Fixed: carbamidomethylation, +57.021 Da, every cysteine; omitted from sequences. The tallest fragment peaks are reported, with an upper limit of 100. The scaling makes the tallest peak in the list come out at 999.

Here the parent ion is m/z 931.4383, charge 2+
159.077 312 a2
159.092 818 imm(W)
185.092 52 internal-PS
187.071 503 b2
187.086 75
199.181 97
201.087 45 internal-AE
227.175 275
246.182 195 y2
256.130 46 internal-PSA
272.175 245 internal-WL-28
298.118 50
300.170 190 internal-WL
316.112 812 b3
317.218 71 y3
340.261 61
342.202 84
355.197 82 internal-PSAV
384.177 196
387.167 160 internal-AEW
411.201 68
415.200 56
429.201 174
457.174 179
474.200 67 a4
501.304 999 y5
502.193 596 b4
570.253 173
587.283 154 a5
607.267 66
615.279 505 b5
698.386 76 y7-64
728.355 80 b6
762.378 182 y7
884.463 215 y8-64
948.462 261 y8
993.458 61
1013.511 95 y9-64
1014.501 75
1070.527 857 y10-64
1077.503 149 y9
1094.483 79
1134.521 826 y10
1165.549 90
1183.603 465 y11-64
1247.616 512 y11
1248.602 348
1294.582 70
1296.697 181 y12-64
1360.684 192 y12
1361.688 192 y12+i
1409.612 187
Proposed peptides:
* DAEWLLGEWNM[Oxidation]PSAVK, probability 0.99
Theoretical neutral mass: 1860.8716 Da
Explained intensity: 80%
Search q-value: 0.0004
Stretches of unproven order: D1-A2, N10-M11, P12-S13, V15-K16
Likely interfering peptide: ILLLDEATSALDSESER (2+), giving 227.18 is b2 | 340.26 is b3 | 607.27 is y5 | 1294.58 is y12 | 1409.61 is y13

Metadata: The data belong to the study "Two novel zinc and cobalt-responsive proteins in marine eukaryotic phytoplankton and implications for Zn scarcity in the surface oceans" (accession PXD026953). Recorded for this sample: organism: Thalassiosira pseudonana; strain: CCMP1335; material: whole cells; treatment: cobalt added (no zinc); time: log phase; medium: EDTA-buffered trace metal seawater medium. The protease used was trypsin. Recorded on Q Exactive.